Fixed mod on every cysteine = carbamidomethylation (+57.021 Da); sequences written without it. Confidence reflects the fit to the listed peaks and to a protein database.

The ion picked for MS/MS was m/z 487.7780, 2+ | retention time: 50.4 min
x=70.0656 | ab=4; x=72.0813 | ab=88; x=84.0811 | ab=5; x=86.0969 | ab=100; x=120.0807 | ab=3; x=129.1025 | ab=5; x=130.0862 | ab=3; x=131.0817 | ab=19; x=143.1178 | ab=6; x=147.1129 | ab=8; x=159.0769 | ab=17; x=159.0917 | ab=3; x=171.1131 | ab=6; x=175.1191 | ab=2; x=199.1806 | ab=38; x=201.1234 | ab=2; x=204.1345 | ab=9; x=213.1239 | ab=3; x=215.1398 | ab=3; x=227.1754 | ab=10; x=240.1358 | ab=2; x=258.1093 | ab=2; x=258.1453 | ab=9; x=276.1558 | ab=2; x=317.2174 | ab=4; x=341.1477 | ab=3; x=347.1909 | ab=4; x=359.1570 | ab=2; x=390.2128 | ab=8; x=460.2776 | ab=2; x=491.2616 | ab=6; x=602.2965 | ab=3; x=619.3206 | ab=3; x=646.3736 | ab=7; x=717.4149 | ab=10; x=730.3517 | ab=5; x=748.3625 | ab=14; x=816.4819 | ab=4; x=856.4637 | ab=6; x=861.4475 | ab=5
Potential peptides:
  SAVASVLAEK [confident]
Theoretical neutral mass: 973.5444 Da
Intensity explained: 69%
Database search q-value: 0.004
Protein match: Hemoglobin alpha, subunit D (HBAD, B5FXM1)
Organism: Taeniopygia guttata
Observed mass: 973.541 Da
Cleavage: one end was not made by the enzyme
Order not shown by the fragments: S1-A2, S5-V6
Peak identities:
72.0813  immonium V
84.0811  immonium K-NH3
86.0969  immonium L/I
129.1025  y1-H2O
130.0862  y1-NH3
131.0817  a2
143.1178  internal-AV-CO
147.1129  y1
159.0769  b2
171.1131  internal-AV
240.1358  b3-H2O
258.1453  b3
276.1558  y2
347.1909  y3
460.2776  y4
646.3736  y6
717.4149  y7
816.4819  y8

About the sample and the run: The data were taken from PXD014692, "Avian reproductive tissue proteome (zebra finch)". Material from Taeniopygia guttata was analysed. Sample details: run type: fraction series; extract: RIPA buffer protein extract, SDS-PAGE in-gel tryptic digest. Digestion: trypsin. The instrument in this experiment was Q Exactive; ions were fragmented by HCD.